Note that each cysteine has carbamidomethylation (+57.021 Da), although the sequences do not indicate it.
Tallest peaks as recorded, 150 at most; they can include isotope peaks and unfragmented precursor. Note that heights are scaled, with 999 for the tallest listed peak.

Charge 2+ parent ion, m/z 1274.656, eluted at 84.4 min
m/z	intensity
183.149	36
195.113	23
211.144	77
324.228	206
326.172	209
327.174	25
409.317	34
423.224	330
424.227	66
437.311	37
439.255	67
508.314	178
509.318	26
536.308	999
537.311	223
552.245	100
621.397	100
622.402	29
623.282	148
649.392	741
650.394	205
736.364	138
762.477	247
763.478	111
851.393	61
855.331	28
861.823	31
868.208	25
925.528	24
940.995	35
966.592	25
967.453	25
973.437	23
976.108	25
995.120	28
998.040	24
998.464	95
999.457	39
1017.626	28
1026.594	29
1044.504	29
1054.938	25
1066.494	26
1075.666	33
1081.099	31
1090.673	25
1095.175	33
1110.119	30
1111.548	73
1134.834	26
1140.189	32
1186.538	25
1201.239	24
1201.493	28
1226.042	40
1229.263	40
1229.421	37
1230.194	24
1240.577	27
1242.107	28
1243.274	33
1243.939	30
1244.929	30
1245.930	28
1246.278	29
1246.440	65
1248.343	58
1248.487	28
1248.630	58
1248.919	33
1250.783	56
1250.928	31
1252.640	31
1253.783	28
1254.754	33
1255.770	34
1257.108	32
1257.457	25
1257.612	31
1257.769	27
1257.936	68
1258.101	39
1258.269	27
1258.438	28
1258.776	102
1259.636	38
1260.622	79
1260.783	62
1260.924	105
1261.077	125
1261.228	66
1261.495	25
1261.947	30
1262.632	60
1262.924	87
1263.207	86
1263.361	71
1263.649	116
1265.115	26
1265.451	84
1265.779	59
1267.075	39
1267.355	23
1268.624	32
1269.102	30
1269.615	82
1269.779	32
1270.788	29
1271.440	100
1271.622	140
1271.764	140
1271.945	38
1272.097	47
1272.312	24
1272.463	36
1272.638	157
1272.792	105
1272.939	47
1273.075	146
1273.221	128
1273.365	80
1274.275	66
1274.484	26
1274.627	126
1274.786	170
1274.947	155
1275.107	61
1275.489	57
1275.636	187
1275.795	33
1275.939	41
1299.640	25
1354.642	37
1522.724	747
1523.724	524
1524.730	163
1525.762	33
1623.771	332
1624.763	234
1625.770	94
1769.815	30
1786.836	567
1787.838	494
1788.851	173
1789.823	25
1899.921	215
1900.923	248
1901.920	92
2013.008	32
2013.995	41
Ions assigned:
552.245 y5
623.282 y6
736.364 y7
851.393 y8
998.464 y9
1111.548 y10
1354.642 y12
1522.724 y14
1623.771 y15
1786.836 y16
1899.921 y17
2013.008 y18
211.144 b2
326.172 b3
423.224 b4
536.308 b5
649.392 b6
762.477 b7
1026.594 b9
1769.815 y16-NH3
183.149 a2
508.314 a5
621.397 a6
324.228 int. PLL
437.311 int. PLLI
439.255 int. DPLL
327.174 b3 isotope
424.227 b4 isotope
509.318 a5 isotope
537.311 b5 isotope
622.402 a6 isotope
650.394 b6 isotope
763.478 b7 isotope
1523.724 y14 isotope
1524.730 y14 2nd isotope
1624.763 y15 isotope
1625.770 y15 2nd isotope
1787.838 y16 isotope
1788.851 y16 2nd isotope
1900.923 y17 isotope
1901.920 y17 2nd isotope
2013.995 y18 isotope
Plausible peptides:
- [Delta:H(2)C(2)]-LADPLLIYTPANEIFDIASCSAK 90%
PTMs: an acetaldehyde adduct on the N-terminus | Calculated monoisotopic mass: 2547.2931 Da | Share of listed intensity explained: 61% | Backbone bonds with an ion: 15 of 22 | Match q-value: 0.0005 | From protein: Sll1785 protein (sll1785, P73600) | Precursor neutral mass: 2547.297 Da | Residues the ladder does not order: L1-A2, P10-A11, N12-E13, S19-K23

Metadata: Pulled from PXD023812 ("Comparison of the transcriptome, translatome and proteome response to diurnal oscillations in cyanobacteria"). Species of origin: Synechocystis sp. PCC 6803 substr. GT-I. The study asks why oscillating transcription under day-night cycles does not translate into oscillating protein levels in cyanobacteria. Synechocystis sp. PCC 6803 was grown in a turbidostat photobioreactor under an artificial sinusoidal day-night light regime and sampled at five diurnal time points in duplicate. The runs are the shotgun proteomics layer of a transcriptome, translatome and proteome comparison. Conditions of this sample: strain: PCC 6803 substrain GT-I; material: cells; medium: BG-11; setting: turbidostat photobioreactor, artificial day-night light regime, 7% CO2. Proteolysis: trypsin. Precursors were fragmented using HCD; instrument: Q Exactive HF.